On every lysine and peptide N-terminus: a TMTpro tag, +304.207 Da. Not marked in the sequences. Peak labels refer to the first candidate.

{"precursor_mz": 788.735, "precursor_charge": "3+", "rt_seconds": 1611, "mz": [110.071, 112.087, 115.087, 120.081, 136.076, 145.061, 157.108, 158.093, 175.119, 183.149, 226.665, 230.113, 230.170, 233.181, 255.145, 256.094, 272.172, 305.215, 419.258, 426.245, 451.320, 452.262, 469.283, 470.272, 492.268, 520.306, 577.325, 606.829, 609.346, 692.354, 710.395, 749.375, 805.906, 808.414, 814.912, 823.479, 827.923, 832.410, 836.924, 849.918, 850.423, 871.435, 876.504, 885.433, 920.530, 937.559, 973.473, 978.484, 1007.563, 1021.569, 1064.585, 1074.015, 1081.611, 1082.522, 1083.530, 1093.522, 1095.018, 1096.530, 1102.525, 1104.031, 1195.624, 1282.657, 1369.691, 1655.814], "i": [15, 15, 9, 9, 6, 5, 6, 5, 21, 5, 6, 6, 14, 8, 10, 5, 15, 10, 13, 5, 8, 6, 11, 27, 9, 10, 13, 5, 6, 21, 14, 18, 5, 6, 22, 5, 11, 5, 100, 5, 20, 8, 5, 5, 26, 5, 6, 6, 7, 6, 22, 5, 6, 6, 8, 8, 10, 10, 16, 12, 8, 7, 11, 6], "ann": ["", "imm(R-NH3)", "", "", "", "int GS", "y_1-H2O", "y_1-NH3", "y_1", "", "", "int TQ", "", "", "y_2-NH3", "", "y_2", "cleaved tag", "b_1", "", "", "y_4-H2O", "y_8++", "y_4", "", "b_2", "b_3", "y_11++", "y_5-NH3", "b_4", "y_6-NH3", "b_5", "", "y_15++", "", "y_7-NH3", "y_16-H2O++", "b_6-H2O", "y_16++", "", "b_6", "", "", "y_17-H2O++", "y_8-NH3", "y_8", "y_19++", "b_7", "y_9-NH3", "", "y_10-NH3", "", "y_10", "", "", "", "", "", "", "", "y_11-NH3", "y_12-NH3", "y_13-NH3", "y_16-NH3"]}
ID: NTGN(+0.98)GTQSSMGSPLTRPTPR 0.99
Mods: deamidation on N4
Molecular formula: C90[13C]7H163N29[15N]2O35S
Backbone bonds with an ion: 13 of 19
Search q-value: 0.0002
Taxon: Homo sapiens
Neutral mass: 2363.183 Da
Order not fixed by the main ion series: G11-S12, P13-R16, P17-T18

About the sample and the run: This sample is of Homo sapiens origin. The sample: strain: LNCaP; material: nuclear lysate. Enzyme: trypsin. Spectra were acquired by HCD fragmentation; the instrument was Orbitrap Exploris 480.